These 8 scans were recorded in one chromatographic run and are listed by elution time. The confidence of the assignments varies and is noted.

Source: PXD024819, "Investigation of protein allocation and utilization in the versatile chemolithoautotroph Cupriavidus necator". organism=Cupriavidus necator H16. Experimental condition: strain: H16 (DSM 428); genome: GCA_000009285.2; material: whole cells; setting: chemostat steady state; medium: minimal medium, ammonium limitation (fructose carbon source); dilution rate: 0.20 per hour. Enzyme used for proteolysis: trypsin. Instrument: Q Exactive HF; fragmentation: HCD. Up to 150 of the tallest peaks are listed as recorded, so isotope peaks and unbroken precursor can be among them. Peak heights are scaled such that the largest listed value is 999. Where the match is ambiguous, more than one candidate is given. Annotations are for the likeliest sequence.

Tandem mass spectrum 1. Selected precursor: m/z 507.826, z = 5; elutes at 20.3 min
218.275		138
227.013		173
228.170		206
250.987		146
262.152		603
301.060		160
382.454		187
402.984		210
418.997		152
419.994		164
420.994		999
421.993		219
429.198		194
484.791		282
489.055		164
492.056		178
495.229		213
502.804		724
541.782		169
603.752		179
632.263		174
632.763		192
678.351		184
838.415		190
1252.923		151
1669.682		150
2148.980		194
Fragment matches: y2 262.152; y8^2 495.229; y10^2 603.752; y11^2 632.263; b2 228.170; y7-CH4SO 838.415; y11^2+i 632.763
Best hit: VKPGC[Carbamidomethyl]QHFGVC[Carbamidomethyl]GGC[Carbamidomethyl]SM[Oxidation]QHLDSR selected as M+2 - toss-up
Observed mass: 2534.094 Da (M+2 peak)

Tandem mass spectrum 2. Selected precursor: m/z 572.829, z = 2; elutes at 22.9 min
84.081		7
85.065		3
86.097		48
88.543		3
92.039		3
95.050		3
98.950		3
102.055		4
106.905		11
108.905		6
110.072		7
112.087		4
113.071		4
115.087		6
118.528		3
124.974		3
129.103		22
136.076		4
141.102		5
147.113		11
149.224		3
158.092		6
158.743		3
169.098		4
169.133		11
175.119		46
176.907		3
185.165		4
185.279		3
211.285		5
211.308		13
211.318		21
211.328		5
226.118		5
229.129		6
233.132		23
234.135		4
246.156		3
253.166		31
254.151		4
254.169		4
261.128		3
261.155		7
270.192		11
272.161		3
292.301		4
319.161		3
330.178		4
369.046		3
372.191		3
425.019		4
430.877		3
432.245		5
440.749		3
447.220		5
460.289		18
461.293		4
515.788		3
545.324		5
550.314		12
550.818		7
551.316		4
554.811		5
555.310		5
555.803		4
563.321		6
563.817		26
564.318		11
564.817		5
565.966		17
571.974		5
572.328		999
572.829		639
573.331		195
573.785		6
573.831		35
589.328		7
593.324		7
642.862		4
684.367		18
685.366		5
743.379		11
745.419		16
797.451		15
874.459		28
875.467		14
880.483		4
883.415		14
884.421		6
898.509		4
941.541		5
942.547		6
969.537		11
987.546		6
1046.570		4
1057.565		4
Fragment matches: y1 175.119; y2 246.156; y4 460.289; y5 589.328; y7 745.419; y8 874.459; y9^2 515.788; b2 270.192; b6 684.367; b7 797.451; b9 969.537; y1-NH3 158.092; y2-NH3 229.129; y3-NH3 330.178; b2-NH3 253.166; b8-H2O 880.483; b8-H2O^2 440.749; a9 941.541; parent-H2O^2 563.321; parent-NH3^2 563.817; parent^2 572.328; imm(L/I) 86.097; imm(E) 102.055; imm(R-NH3) 112.087; b2-NH3+i 254.169; y4+i 461.293; parent-NH3^2+i 564.318; parent-NH3^2+2i 564.817; parent^2+i 572.829; parent^2+2i 573.331; parent^2+3i 573.831; b6+i 685.366; y8+i 875.467; a9+i 942.547
Best hit: LREGVELTAR selected as M+1 - near certain
PTMs: none | Formula: C48H86N16O16 | Calculated mass: 1142.6408 Da | Matched intensity: 85% | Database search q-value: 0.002 | Observed mass: 1143.643 Da (M+1 peak) | Order taken from the database: G4-V5

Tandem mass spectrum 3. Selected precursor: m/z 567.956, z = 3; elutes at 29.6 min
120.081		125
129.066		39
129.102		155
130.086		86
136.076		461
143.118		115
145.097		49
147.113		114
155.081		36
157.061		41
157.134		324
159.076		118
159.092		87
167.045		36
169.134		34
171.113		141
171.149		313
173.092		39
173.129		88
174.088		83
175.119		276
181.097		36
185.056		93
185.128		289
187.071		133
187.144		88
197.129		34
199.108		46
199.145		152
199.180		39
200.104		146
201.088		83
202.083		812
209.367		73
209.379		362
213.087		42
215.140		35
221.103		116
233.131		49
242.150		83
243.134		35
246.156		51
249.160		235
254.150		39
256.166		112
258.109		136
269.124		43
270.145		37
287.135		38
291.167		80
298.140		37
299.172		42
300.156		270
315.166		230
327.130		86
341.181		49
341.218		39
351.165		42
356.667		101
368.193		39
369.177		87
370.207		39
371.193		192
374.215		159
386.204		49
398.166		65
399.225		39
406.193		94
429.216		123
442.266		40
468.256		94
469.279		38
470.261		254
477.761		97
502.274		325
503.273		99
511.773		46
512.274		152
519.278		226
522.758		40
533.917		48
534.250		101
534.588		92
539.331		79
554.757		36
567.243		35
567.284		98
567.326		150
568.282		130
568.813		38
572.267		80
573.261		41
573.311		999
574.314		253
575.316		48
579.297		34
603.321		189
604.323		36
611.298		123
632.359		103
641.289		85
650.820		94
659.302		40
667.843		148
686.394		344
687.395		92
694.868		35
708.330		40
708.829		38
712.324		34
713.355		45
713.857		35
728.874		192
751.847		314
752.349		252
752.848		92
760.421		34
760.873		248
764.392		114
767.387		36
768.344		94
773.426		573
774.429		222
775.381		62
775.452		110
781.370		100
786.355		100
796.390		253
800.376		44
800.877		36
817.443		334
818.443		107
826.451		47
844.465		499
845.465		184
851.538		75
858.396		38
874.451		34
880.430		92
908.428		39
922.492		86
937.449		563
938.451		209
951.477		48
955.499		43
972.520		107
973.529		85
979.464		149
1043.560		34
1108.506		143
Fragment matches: y1 175.119; y2 246.156; y3 374.215; y4 502.274; y5 573.311; y6 686.394; y7 773.426; y8 844.465; y9 972.520; y10 1043.560; b2 202.083; b3 315.166; b4 386.204; b6 572.267; b7 659.302; b9 858.396; y8-H2O 826.451; y9-NH3 955.499; y9-H2O^2 477.761; b2-NH3 185.056; b3-NH3 298.140; b4-H2O 368.193; b4-NH3 369.177; b7-H2O 641.289; b8-H2O 712.324; a2 174.088; int(AN[Deamidated]A) 258.109; int(SAQ-H2O) 269.124; int(SAQ) 287.135; int(NIA) 299.172; int(IAN[Deamidated]) 300.156; int(IAN[Deamidated]A) 371.193; y4+i 503.273; y5+i 574.314; y5+2i 575.316; y6+i 687.395; y7+i 774.429; y8+i 845.465; y9+i 973.529
Best hit: SNIAN[Deamidated]ASAQASIAQQAR - very likely
PTMs: deamidation on N5 | Formula: C68H116N24O27 | Calculated mass: 1700.8442 Da | Matched intensity: 37% | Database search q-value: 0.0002 | Observed mass: 1700.846 Da | Order taken from the database: S1-N2, N5-A6

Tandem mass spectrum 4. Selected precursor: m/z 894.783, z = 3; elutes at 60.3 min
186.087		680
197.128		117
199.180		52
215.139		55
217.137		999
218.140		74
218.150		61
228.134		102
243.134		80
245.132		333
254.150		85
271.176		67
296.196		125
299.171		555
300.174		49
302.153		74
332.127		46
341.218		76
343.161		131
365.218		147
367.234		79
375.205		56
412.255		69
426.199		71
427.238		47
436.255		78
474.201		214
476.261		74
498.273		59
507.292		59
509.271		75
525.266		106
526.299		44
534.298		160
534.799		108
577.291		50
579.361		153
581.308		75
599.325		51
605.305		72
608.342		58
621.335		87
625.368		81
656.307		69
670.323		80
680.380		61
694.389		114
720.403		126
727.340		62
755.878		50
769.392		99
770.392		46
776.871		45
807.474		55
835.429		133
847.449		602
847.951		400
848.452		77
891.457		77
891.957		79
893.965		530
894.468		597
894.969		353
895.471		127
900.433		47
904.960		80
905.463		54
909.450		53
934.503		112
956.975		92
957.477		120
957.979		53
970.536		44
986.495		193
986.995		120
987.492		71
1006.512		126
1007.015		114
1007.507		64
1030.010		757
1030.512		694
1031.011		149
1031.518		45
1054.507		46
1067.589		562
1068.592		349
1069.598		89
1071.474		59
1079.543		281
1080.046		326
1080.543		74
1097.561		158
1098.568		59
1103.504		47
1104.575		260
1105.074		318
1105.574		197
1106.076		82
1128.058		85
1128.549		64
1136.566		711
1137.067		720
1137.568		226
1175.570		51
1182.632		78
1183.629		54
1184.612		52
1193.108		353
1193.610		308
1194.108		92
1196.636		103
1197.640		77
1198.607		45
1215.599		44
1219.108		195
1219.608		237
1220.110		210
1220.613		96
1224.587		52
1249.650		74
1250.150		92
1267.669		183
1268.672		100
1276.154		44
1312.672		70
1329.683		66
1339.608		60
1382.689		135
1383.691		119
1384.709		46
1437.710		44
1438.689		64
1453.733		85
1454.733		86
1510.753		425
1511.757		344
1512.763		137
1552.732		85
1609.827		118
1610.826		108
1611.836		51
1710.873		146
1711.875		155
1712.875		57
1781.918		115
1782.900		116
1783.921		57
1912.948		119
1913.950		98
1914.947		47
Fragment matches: y4 579.361; y5 694.389; y6 807.474; y7 970.536; y8 1067.589; y8^2 534.298; y9 1196.636; y10 1267.669; y11 1382.689; y12 1453.733; y13 1510.753; y13^2 755.878; y14 1609.827; y15 1710.873; y16 1781.918; y16^2 891.457; y17 1912.948; y17^2 956.975; y18^2 1006.512; y20^2 1104.575; y23^2 1219.108; b2 245.132; b3 302.153; b5 474.201; b7 670.323; b8 769.392; b9 900.433; y10-H2O 1249.650; b11-H2O 1054.507; a2 217.137; int(LGG) 228.134; int(PVV) 296.196; int(LGGD) 343.161; int(PVVM) 427.238; int(PVVMA) 498.273; int(PVVMAT) 599.325; a2+i 218.140; y8^2+i 534.799; b8+i 770.392; y16^2+i 891.957; y17^2+i 957.477; y17^2+2i 957.979; y18^2+i 1007.015; y8+i 1068.592; y8+2i 1069.598; y20^2+i 1105.074; y20^2+2i 1105.574; y20^2+3i 1106.076; y9+i 1197.640; y23^2+i 1219.608; y23^2+2i 1220.110; y23^2+3i 1220.613; y10+i 1268.672; y11+i 1383.691; y12+i 1454.733; y13+i 1511.757; y13+2i 1512.763; y14+i 1610.826; y14+2i 1611.836; y15+i 1711.875; y15+2i 1712.875; y17+i 1913.950; y17+2i 1914.947
Best hit: MLGGDPVVMATVGADAEPYLDYLRK selected as M+1 - near certain
PTMs: none | Formula: C119H189N29O37S2 | Calculated mass: 2680.3241 Da | Matched intensity: 41% | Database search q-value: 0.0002 | Observed mass: 2681.327 Da (M+1 peak) | Order taken from the database: M1-L2, G4-D5, P6-V7, Y22-K25

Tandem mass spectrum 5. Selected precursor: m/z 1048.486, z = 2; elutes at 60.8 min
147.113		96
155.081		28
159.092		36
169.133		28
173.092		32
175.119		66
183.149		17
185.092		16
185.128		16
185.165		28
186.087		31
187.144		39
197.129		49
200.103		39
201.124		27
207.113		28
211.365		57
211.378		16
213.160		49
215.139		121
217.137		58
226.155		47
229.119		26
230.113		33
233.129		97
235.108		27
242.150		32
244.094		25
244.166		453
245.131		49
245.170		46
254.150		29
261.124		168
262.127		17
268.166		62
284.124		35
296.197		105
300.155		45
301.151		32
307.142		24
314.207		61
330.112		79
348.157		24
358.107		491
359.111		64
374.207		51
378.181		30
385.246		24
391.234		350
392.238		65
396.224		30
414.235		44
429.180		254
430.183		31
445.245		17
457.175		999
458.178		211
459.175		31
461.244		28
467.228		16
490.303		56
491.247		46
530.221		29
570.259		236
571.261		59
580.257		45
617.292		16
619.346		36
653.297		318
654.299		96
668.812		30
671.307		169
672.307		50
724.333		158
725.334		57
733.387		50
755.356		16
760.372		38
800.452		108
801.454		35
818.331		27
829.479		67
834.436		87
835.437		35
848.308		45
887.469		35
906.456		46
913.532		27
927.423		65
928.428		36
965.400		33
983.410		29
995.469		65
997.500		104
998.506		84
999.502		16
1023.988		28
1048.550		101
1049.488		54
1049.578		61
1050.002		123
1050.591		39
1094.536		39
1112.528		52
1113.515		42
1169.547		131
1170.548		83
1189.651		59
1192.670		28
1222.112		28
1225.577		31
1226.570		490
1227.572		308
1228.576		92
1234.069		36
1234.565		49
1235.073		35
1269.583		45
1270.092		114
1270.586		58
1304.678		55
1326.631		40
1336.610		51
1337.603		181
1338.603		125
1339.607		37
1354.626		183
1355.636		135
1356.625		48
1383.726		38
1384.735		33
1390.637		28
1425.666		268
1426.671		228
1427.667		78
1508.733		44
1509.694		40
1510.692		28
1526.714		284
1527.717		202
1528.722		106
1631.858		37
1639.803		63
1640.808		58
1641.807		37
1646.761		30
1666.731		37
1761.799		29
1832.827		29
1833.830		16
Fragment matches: y1 147.113; y2 244.166; y3 391.234; y4 490.303; y5 619.346; y6 733.387; y7 834.436; y8 997.500; y9 1112.528; y10 1169.547; y11 1226.570; y12 1354.626; y13 1425.666; y14 1526.714; y15 1639.803; b3 358.107; b4 457.175; b5 570.259; b6 671.307; b9 927.423; y2-H2O 226.155; y3-NH3 374.207; y12-H2O 1336.610; y12-NH3 1337.603; y12-H2O^2 668.812; y14-NH3 1509.694; b6-H2O 653.297; b7-H2O 724.333; a3 330.112; a4 429.180; int(TA-H2O) 155.081; int(TA) 173.092; int(VL-CO) 185.165; int(QG) 186.087; int(LT-CO) 187.144; int(LT-H2O) 197.129; int(AQ) 200.103; int(EV-CO) 201.124; int(VL) 213.160; int(LT) 215.139; int(EV) 229.119; int(NE) 244.094; int(VLT-H2O) 296.197; int(TAQ) 301.151; int(VLT) 314.207; int(VLTA) 385.246; int(LTAQ) 414.235; y2+i 245.170; b3+i 359.111; y3+i 392.238; a4+i 430.183; b4+i 458.178; b5+i 571.261; b6-H2O+i 654.299; b6+i 672.307; b7-H2O+i 725.334; y7+i 835.437; b9+i 928.428; y8+i 998.506; y8+2i 999.502; y10+i 1170.548; y11+i 1227.572; y11+2i 1228.576; y12-NH3+i 1338.603; y12-NH3+2i 1339.607; y12+i 1355.636; y13+i 1426.671; y13+2i 1427.667; y14-NH3+i 1510.692; y14+i 1527.717; y14+2i 1528.722; y15+i 1640.808; y15+2i 1641.807
Best hit: C[Pyro-carbamidomethyl]DVVLTAQGGDYTNEVFPK - likely
Observed mass: 2094.957 Da

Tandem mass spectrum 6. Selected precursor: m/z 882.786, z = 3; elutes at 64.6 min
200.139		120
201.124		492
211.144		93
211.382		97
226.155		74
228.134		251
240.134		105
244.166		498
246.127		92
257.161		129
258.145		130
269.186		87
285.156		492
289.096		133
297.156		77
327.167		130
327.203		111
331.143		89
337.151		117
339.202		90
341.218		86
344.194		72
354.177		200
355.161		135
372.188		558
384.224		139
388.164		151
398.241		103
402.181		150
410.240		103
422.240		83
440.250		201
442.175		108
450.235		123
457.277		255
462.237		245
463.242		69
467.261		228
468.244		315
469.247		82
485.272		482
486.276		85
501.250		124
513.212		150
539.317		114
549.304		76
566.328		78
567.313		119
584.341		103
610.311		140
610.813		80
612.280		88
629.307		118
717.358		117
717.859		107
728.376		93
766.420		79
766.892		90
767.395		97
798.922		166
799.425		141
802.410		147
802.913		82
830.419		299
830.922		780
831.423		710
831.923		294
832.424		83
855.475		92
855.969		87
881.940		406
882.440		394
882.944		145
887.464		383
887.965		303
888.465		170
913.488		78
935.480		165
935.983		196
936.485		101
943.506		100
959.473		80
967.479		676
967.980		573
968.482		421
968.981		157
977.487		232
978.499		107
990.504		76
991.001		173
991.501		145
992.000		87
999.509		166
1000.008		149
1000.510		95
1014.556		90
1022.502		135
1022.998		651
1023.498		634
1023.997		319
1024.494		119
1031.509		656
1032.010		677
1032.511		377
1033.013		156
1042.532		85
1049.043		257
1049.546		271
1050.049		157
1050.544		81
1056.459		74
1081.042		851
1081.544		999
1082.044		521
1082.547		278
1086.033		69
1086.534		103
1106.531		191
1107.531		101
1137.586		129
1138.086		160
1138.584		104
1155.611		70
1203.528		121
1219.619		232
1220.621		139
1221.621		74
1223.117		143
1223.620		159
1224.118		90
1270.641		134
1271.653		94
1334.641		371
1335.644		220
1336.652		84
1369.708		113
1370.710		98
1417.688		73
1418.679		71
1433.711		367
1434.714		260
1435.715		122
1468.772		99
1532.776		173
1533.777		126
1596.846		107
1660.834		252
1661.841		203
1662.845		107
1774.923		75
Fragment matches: y2 244.166; y4 462.237; y7 830.419; y8 977.487; y9 1106.531; y10 1219.619; y10^2 610.311; y11 1334.641; y12 1433.711; y12^2 717.358; y13 1532.776; y13^2 766.892; y14^2 802.410; y15 1660.834; y15^2 830.922; y16^2 887.464; y17^2 967.479; y18^2 1031.509; y19^2 1081.042; y20^2 1137.586; y22^2 1223.117; b2 201.124; b3 258.145; b4 372.188; b5 485.272; b6 584.341; b10 1042.532; y2-H2O 226.155; y3-CH4SO 327.203; y4-CH4SO 398.241; y7-CH4SO 766.420; y8-CH4SO 913.488; y10-CH4SO 1155.611; y11-CH4SO 1270.641; y12-CH4SO 1369.708; y13-CH4SO 1468.772; y15-CH4SO 1596.846; y15-CH4SO^2 798.922; y17-CH4SO^2 935.480; y18-CH4SO^2 999.509; y18-H2O^2 1022.502; y18-NH3^2 1022.998; y19-CH4SO^2 1049.043; b3-H2O 240.134; b4-H2O 354.177; b4-NH3 355.161; b5-H2O 467.261; b5-NH3 468.244; b6-H2O 566.328; b6-NH3 567.313; a4 344.194; a5 457.277; int(NI-CO) 200.139; int(NI) 228.134; int(IGN) 285.156; int(QC[Carbamidomethyl]) 289.096; int(C[Carbamidomethyl]IG) 331.143; int(IVQ) 341.218; int(GNIV) 384.224; int(VQC[Carbamidomethyl]) 388.164; int(QC[Carbamidomethyl]I) 402.181; int(IVQC[Carbamidomethyl]) 501.250; y4+i 463.242; b5-NH3+i 469.247; b5+i 486.276; y10^2+i 610.813; y12^2+i 717.859; y13^2+i 767.395; y15-CH4SO^2+i 799.425; y14^2+i 802.913; y15^2+i 831.423; y15^2+2i 831.923; y15^2+3i 832.424; y16^2+i 887.965; y16^2+2i 888.465; y17-CH4SO^2+i 935.983; y17-CH4SO^2+2i 936.485; y17^2+i 967.980; y17^2+2i 968.482; y17^2+3i 968.981; y8+i 978.499; y18-CH4SO^2+i 1000.008; y18-CH4SO^2+2i 1000.510; y18-NH3^2+i 1023.498; y18-NH3^2+2i 1023.997; y18-NH3^2+3i 1024.494; y18^2+i 1032.010; y18^2+2i 1032.511; y18^2+3i 1033.013; y19-CH4SO^2+i 1049.546; y19-CH4SO^2+2i 1050.049; y19-CH4SO^2+3i 1050.544; y19^2+i 1081.544; y19^2+2i 1082.044; y19^2+3i 1082.547; y9+i 1107.531; y20^2+i 1138.086; y20^2+2i 1138.584; y10+i 1220.621; y10+2i 1221.621; y22^2+i 1223.620; y22^2+2i 1224.118; y11-CH4SO+i 1271.653; y11+i 1335.644; y11+2i 1336.652; y12-CH4SO+i 1370.710; y12+i 1434.714; y12+2i 1435.715; y13+i 1533.777; y15+i 1661.841; y15+2i 1662.845
Best hit: SIGNIVQC[Carbamidomethyl]IGAVVDIEFPRDAM[Oxidation]PK selected as M+1 - near certain
PTMs: carbamidomethylation on C8 and oxidation on M22 | Formula: C115H189N31O36S2 | Calculated mass: 2644.3353 Da | Matched intensity: 85% | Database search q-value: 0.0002 | Observed mass: 2645.336 Da (M+1 peak) | Order taken from the database: S1-I2, P18-D20, A21-M22, P23-K24

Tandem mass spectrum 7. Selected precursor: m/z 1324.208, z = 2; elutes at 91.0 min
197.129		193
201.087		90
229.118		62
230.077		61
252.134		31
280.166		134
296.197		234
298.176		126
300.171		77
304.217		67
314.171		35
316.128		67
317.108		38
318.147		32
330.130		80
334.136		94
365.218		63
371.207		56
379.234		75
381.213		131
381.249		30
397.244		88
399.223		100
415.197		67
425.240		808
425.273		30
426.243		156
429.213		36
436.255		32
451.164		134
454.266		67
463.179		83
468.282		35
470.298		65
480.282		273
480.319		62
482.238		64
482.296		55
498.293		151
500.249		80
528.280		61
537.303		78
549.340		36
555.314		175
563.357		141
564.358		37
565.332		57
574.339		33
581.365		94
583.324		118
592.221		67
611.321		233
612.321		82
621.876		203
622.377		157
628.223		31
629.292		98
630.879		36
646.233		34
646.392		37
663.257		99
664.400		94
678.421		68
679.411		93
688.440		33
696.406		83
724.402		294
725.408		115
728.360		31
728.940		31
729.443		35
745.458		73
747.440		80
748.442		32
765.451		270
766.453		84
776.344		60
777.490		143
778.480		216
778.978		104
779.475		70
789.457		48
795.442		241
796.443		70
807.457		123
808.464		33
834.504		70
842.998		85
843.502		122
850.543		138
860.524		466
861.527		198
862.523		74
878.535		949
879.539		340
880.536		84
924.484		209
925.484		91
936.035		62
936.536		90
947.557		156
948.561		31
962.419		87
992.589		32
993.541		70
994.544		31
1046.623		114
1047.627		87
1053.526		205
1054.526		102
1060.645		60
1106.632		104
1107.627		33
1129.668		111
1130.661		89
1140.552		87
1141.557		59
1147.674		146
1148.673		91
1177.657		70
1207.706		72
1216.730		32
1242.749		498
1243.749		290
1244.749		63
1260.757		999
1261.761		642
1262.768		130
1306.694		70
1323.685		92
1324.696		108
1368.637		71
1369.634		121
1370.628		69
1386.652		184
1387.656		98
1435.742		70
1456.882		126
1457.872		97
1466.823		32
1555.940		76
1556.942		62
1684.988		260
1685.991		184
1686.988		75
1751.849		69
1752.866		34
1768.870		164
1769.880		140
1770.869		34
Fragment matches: y4 334.136; y5 463.179; y6 592.221; y7 663.257; y8 776.344; y9 962.419; y13 1386.652; y17 1768.870; b3 298.176; b4 399.223; b5 498.293; b6 555.314; b8 765.451; b9 878.535; b11 1046.623; b12 1147.674; b13 1260.757; b15 1456.882; b16 1555.940; b17 1684.988; y3-NH3 230.077; y4-H2O 316.128; y4-NH3 317.108; y7-NH3 646.233; y13-H2O 1368.637; y13-NH3 1369.634; y17-NH3 1751.849; b3-H2O 280.166; b4-H2O 381.213; b5-H2O 480.282; b6-H2O 537.303; b8-H2O 747.440; b9-H2O 860.524; b12-H2O 1129.668; b13-H2O 1242.749; a5 470.298; a9 850.543; int(PV) 197.129; int(AE) 201.087; int(VE) 229.118; int(PVV) 296.197; int(WL) 300.171; int(LAE) 314.171; int(AEE) 330.130; int(WLA) 371.207; int(GPLL) 381.249; int(PVTV) 397.244; int(VEW) 415.197; int(PVVE) 425.240; int(EWL) 429.213; int(PVTVG) 454.266; int(EWLA) 500.249; int(VEWL) 528.280; int(PVVEW) 611.321; int(PVVEWL) 724.402; int(PVVE)+i 426.243; int(PVVEW)+i 612.321; int(PVVEWL)+i 725.408; b8-H2O+i 748.442; b8+i 766.453; b9-H2O+i 861.527; b9-H2O+2i 862.523; b9+i 879.539; b9+2i 880.536; b11+i 1047.627; b12+i 1148.673; b13-H2O+i 1243.749; b13-H2O+2i 1244.749; b13+i 1261.761; b13+2i 1262.768; y13-NH3+i 1370.628; y13+i 1387.656; b16+i 1556.942; b17+i 1685.991; b17+2i 1686.988; y17-NH3+i 1752.866; y17+i 1769.880; y17+2i 1770.869
Best hit: TPVTVGPLLPATIPVVEWLAEESGNG selected as M+1 - near certain
PTMs: none | Formula: C121H192N28O38 | Calculated mass: 2645.3952 Da | Matched intensity: 68% | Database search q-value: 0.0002 | Observed mass: 2646.401 Da (M+1 peak) | Order taken from the database: T1-V3, P7-L8, P10-A11, P14-V15, S23-G26

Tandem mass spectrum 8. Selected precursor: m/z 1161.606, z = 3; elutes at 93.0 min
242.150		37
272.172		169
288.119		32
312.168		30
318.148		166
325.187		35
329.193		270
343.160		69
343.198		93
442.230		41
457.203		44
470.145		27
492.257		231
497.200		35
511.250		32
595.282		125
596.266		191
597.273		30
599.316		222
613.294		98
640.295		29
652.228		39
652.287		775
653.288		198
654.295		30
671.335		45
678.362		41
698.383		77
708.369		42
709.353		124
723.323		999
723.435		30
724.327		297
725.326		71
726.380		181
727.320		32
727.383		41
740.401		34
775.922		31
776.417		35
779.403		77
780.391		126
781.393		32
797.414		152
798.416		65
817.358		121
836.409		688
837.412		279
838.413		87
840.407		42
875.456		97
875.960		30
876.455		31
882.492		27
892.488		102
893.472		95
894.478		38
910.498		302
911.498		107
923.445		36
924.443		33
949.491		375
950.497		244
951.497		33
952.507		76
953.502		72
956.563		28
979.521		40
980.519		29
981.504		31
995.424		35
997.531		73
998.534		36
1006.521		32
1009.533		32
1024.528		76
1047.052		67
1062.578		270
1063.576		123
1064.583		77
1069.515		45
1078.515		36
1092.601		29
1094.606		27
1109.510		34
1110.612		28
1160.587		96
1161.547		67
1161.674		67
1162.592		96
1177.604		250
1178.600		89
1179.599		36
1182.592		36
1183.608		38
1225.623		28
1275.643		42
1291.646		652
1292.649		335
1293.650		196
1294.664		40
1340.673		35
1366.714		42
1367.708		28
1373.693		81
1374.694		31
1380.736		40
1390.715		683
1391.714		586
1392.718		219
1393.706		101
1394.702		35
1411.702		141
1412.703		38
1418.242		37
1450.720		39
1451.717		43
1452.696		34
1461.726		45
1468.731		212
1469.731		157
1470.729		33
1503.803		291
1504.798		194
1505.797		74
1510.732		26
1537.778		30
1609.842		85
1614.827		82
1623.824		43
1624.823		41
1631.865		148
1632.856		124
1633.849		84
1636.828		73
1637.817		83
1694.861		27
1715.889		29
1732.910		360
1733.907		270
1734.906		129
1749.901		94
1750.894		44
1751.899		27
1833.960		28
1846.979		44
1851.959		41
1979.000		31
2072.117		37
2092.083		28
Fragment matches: y2 272.172; y3 329.193; y4 492.257; y5 652.287; y6 723.323; y7 836.409; y8 949.491; y9 1062.578; y10 1177.604; y11 1291.646; y12 1390.715; y13 1503.803; y14 1631.865; y15 1732.910; b5 457.203; b7 613.294; b8 726.380; b9 797.414; b10 910.498; b11 997.531; b12 1110.612; b14 1340.673; b15 1411.702; b16 1468.731; b18 1636.828; b19 1749.901; b21 1979.000; b22 2092.083; y3-NH3 312.168; y12-NH3 1373.693; y14-NH3 1614.827; y15-NH3 1715.889; b6-NH3 497.200; b7-H2O 595.282; b7-NH3 596.266; b8-H2O 708.369; b8-NH3 709.353; b9-H2O 779.403; b9-NH3 780.391; b10-H2O 892.488; b10-NH3 893.472; b11-H2O 979.521; b12-H2O 1092.601; b16-H2O 1450.720; a8 698.383; int(QI) 242.150; int(ITQ-H2O) 325.187; int(NDL) 343.160; int(ITQ) 343.198; int(IVND) 442.230; b7-NH3+i 597.273; y5+i 653.288; y5+2i 654.295; y6+i 724.327; y6+2i 725.326; b8+i 727.383; b9-NH3+i 781.393; b9+i 798.416; y7+i 837.412; y7+2i 838.413; b10-NH3+i 894.478; b10+i 911.498; y8+i 950.497; y8+2i 951.497; b11-H2O+i 980.519; b11+i 998.534; y9+i 1063.576; y9+2i 1064.583; y10+i 1178.600; y10+2i 1179.599; y11+i 1292.649; y11+2i 1293.650; y11+3i 1294.664; y12-NH3+i 1374.694; y12+i 1391.714; y12+2i 1392.718; b15+i 1412.703; b16-H2O+i 1451.717; b16+i 1469.731; b16+2i 1470.729; y13+i 1504.798; y13+2i 1505.797; y14+i 1632.856; y14+2i 1633.849; y15+i 1733.907; y15+2i 1734.906; b19+i 1750.894; b19+2i 1751.899
Best hit: GLGNDGVIALSIDDAGPAITQIVNDLLLAC[Carbamidomethyl]YGPR selected as M+1 - near certain
PTMs: carbamidomethylation on C30 | Formula: C152H249N41O50S | Calculated mass: 3480.7923 Da | Matched intensity: 82% | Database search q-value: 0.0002 | Observed mass: 3481.796 Da (M+1 peak) | Order taken from the database: G1-D5, G6-V7, P17-A18, P33-R34